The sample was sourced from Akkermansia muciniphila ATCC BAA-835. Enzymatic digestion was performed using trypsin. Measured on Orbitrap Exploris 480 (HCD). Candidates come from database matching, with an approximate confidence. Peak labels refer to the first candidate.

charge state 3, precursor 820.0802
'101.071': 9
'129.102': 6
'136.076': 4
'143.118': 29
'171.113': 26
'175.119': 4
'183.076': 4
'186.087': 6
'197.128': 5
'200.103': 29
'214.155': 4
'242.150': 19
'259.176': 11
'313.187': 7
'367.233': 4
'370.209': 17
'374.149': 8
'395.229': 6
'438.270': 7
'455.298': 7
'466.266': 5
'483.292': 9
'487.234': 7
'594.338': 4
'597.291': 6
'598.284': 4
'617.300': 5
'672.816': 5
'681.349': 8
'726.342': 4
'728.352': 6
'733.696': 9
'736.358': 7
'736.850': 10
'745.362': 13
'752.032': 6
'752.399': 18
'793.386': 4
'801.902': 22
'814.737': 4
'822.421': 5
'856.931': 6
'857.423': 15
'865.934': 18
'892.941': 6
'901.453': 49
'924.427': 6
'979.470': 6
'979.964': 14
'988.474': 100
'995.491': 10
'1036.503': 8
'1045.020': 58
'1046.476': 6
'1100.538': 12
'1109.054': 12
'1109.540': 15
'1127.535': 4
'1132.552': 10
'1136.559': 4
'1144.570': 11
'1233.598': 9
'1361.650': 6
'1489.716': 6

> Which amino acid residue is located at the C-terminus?
Lysine [K].

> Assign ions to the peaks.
{"y5": 594.34, "y7 +AS": 752.40, "y9 +QD": 995.49, "y10 +H": 1132.55, "y11 +T": 1233.60, "y11^2+": 617.30, "y12 +Q": 1361.65, "y13 +Q": 1489.72, "y13^2+": 745.36, "y14^2+ +I": 801.90, "y15^2+ +Q": 865.93, "y16^2+ +A": 901.45, "y17^2+ +C[Propionamide]": 988.47, "y18^2+ +L": 1045.02, "y19^2+ +Q": 1109.05, "y20^2+ +A": 1144.57, "b2 +GL": 171.11, "b3 +A": 242.15, "b4 +Q": 370.21, "b5 +L": 483.29, "y1-18": 129.10, "y12-17^2+": 672.82, "y13-18^2+": 736.36, "y13-17^2+": 736.85, "y14-17^2+": 793.39, "y15-18^2+": 856.93, "y15-17^2+": 857.42, "y16-17^2+": 892.94, "y17-18^2+": 979.47, "y17-17^2+": 979.96, "y18-17^2+": 1036.50, "y19-17^2+": 1100.54, "b5-17": 466.27, "a2": 143.12, "a3": 214.16, "a5": 455.30, "AQ internal": 200.10, "LAQ internal": 313.19, "C[Propionamide]AQ internal": 374.15, "AQLC[Propionamide] internal": 487.23, "imm. Q": 101.07}

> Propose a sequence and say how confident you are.
GLAQLC[Propionamide]AQIQQTHQDASGSFRK
Assignment confidence: 0.90

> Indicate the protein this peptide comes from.
RNA polymerase sigma factor SigA (sigA, B2UM02), residues 322 to 343.

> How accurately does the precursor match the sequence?
+0.2 ppm, based on a calculated m/z of 820.0800.

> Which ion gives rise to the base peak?
The ion at m/z 988.474 is y17^2+, corresponding to the last 17 residues (CAQIQQTHQDASGSFRK), charge 2+.

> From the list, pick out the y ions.
y5, y7, y9, y10, y11, y12, y13, y14, y15, y16, y17, y18, y19 and y20.